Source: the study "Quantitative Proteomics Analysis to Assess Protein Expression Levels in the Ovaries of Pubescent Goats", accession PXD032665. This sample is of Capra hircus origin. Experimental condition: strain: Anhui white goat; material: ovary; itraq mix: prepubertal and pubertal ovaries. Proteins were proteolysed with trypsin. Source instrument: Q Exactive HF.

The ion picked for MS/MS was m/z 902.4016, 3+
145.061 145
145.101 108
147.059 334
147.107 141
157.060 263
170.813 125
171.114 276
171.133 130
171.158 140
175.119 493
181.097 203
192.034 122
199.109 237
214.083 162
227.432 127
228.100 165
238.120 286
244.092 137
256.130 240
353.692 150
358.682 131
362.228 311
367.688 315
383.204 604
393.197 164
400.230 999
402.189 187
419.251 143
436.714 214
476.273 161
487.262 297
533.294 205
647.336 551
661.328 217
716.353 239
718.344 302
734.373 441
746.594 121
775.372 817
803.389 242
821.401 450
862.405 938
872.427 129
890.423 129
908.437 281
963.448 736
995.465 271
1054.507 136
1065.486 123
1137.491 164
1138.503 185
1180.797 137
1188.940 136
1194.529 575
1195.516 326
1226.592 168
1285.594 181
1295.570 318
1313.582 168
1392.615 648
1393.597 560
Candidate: (itraq8)-GGGGNSSSSSSGSPTGC(pam)TSGGSSSPGAR - 0.90
Molecular formula: C95[13C]7H169N36[15N]O47S; Calculated mass: 2704.1897 Da; Intensity explained: 75%; Backbone bonds with an ion: 21 of 27; Protein's organism: Capra hircus; Observed mass: 2704.183 Da
Fragment assignments: SG internal at 145.061, PT-CO internal at 171.114, y1 at 175.119, PT-H2O internal at 181.097, PT internal at 199.109, PTG-H2O internal at 238.120, PTG internal at 256.130, b1 at 362.228, y4-NH3 at 383.204, y4 at 400.230, b2 at 419.251, b3 at 476.273, y5 at 487.262, b4 at 533.294, b5 at 647.336, y7 at 661.328, b6-H2O at 716.353, y8 at 718.344, b6 at 734.373, y9 at 775.372, b7-H2O at 803.389, b7 at 821.401, y10 at 862.405, b8-H2O at 890.423, b8 at 908.437, y11 at 963.448, b9 at 995.465, b10-NH3 at 1065.486, y12 at 1137.491, y12 13C at 1138.503, y13 at 1194.529, a13 at 1285.594, y14 at 1295.570, b13 at 1313.582, y15 at 1392.615, b14-NH3 at 1393.597